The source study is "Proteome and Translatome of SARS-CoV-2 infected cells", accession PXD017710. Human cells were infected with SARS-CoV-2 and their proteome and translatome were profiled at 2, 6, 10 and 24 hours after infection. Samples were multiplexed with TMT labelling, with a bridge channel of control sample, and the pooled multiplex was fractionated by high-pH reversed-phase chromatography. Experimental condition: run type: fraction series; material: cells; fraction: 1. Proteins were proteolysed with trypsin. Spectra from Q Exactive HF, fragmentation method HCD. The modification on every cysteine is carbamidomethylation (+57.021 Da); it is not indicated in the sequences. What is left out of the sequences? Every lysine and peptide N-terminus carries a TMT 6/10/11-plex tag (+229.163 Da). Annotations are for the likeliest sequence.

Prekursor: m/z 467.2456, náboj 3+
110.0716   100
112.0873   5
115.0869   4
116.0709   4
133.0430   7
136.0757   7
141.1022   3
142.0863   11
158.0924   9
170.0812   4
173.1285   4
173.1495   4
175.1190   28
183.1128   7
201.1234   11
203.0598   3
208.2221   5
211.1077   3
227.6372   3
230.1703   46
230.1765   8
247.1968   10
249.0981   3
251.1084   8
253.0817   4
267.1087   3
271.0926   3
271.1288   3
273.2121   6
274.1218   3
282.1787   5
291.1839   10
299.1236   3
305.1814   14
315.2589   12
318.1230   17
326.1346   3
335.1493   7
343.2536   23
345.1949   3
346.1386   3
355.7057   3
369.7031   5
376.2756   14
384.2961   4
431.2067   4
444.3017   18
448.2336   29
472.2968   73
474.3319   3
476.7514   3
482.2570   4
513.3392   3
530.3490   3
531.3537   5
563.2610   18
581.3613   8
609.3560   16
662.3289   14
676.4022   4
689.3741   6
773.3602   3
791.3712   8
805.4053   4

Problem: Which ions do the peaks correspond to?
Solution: {"imm(H)": 110.07, "b2+": 472.30, "tag ion": 230.17, "y3+": 448.23, "y1+": 175.12, "b1+": 343.25, "y4+": 563.26, "a2+": 444.30, "y2-NH3+": 318.12, "b3+": 609.36, "y5+": 662.33, "b3++": 305.18, "a1+": 315.26, "y1-NH3+": 158.09, "a3+": 581.36, "y6+": 791.37, "imm(C(cam))": 133.04, "y2+": 335.15, "b4++": 369.70, "imm(R-NH3)": 112.09, "y3-NH3+": 431.21, "int(LC)": 274.12, "int(EH)": 267.11, "y6-H2O+": 773.36, "int(EH-H2O)": 249.10, "b6++": 476.75}

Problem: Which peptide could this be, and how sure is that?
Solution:
* LEHEVDLCR: very high, 99%

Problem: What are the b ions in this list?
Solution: b1, b2, b3, b4 and b6.